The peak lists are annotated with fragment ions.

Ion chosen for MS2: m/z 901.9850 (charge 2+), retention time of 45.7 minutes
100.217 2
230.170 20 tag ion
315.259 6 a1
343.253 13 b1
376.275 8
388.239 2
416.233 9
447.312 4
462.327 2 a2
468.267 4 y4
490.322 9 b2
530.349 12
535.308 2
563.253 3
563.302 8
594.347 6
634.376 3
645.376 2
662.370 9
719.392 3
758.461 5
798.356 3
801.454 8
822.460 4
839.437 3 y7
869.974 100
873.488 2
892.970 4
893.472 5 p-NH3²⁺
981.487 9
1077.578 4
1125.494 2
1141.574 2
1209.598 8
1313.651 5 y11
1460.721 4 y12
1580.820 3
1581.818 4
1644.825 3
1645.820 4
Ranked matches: {"(+229.16)-IFPVYDELEHGVR": "very likely"}
PTMs: a TMT 6/10/11-plex tag on the N-terminus
Calculated monoisotopic mass: 1801.9566 Da
Bonds covered: 4 of 12
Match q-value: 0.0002
Neutral mass: 1801.955 Da
Residues the ladder does not order: P3-D6, E7-E9, H10-R13

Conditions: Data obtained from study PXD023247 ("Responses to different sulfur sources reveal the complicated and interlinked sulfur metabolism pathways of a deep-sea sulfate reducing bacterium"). The biological source of the sample is Oceanidesulfovibrio marinus. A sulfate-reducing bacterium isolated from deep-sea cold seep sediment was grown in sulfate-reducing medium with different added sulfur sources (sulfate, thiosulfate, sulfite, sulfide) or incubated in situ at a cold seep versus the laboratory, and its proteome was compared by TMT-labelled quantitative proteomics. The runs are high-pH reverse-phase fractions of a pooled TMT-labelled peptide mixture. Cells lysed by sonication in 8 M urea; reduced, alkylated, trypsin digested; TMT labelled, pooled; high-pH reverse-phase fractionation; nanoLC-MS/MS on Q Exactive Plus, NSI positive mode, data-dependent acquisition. Sample conditions: run type: fraction series; strain: CS1; material: cells. Enzyme: trypsin. The instrument in this experiment was Q Exactive Plus; ions were fragmented by HCD.